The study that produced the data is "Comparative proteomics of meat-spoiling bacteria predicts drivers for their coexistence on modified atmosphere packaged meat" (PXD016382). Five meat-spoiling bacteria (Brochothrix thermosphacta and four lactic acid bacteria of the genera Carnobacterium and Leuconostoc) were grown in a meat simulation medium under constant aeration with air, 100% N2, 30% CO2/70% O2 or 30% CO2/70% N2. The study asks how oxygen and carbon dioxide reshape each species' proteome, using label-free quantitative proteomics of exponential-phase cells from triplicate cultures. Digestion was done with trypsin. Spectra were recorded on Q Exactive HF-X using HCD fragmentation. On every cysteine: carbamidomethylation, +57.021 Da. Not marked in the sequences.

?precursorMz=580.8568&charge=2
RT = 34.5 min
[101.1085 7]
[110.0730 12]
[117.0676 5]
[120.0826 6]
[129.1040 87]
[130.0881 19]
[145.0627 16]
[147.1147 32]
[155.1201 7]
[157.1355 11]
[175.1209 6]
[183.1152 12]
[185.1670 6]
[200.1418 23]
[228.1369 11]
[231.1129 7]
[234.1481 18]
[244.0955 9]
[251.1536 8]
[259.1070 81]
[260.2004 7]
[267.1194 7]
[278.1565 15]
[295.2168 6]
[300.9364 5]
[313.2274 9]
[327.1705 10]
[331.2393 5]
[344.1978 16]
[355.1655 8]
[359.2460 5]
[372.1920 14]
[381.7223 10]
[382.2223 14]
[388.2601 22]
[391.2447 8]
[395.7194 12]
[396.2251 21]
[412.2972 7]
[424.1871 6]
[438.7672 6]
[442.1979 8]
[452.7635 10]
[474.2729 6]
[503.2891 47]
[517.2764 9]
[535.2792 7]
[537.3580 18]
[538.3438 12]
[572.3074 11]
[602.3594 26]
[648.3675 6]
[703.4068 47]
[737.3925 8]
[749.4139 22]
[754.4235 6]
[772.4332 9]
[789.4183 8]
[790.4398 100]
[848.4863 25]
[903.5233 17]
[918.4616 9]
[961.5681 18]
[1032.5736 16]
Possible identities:
1. KAIVTLTAESK - 99%
Modified residues: none
Theoretical neutral mass: 1159.6812 Da
Mass error: +15.3 ppm
Explained intensity: 29%
Bond coverage: 7 of 10
Order taken from the database: K1-A2, T7-E9
Peaks accounted for:
[101.1085 7] a1
[110.0730 12] unassigned
[117.0676 5] unassigned
[120.0826 6] unassigned
[129.1040 87] y1-H2O
[130.0881 19] y1-NH3
[145.0627 16] unassigned
[147.1147 32] y1
[155.1201 7] unassigned
[157.1355 11] unassigned
[175.1209 6] unassigned
[183.1152 12] b2-NH3
[185.1670 6] unassigned
[200.1418 23] b2
[228.1369 11] unassigned
[231.1129 7] unassigned
[234.1481 18] y2
[244.0955 9] unassigned
[251.1536 8] unassigned
[259.1070 81] unassigned
[260.2004 7] unassigned
[267.1194 7] unassigned
[278.1565 15] unassigned
[295.2168 6] b3-H2O
[300.9364 5] unassigned
[313.2274 9] b3
[327.1705 10] unassigned
[331.2393 5] unassigned
[344.1978 16] unassigned
[355.1655 8] unassigned
[359.2460 5] unassigned
[372.1920 14] unassigned
[381.7223 10] unassigned
[382.2223 14] unassigned
[388.2601 22] unassigned
[391.2447 8] unassigned
[395.7194 12] unassigned
[396.2251 21] unassigned
[412.2972 7] b4
[424.1871 6] unassigned
[438.7672 6] unassigned
[442.1979 8] unassigned
[452.7635 10] unassigned
[474.2729 6] unassigned
[503.2891 47] unassigned
[517.2764 9] unassigned
[535.2792 7] y5
[537.3580 18] unassigned
[538.3438 12] unassigned
[572.3074 11] unassigned
[602.3594 26] unassigned
[648.3675 6] y6
[703.4068 47] unassigned
[737.3925 8] unassigned
[749.4139 22] y7
[754.4235 6] unassigned
[772.4332 9] unassigned
[789.4183 8] unassigned
[790.4398 100] unassigned
[848.4863 25] y8
[903.5233 17] unassigned
[918.4616 9] unassigned
[961.5681 18] y9
[1032.5736 16] unassigned
Likely also present: SGNLSTVNGAIK [z=2] - 145.0627 b2, 259.1070 b3, 260.2004 y2, 331.2393 y3, 372.1920 b4, 388.2601 y4